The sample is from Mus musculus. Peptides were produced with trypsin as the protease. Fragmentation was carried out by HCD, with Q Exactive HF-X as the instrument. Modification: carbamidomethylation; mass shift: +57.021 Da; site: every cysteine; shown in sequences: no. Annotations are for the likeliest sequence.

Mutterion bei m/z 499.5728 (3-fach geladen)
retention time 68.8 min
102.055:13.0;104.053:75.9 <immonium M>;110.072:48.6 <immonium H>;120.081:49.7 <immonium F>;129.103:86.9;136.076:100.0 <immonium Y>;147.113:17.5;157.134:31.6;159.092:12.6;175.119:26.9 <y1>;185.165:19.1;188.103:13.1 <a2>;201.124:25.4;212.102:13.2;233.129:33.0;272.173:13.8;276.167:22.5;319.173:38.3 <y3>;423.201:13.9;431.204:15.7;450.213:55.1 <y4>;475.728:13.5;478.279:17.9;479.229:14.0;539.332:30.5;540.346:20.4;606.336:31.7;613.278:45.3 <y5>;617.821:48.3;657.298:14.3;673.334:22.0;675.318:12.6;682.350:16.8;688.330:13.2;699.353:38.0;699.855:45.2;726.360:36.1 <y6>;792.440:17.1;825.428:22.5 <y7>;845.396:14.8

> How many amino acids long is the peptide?
13 residues.

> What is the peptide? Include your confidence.
NTGDHFVLYMGSR - confident

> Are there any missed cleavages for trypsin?
No.

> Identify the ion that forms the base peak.
Ion immonium Y is the peak at m/z 136.076: the immonium ion of tyrosine.

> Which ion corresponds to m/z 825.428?
Assignment for m/z 825.428: y7, i.e. the last 7 residues (VLYMGSR), charge 1+.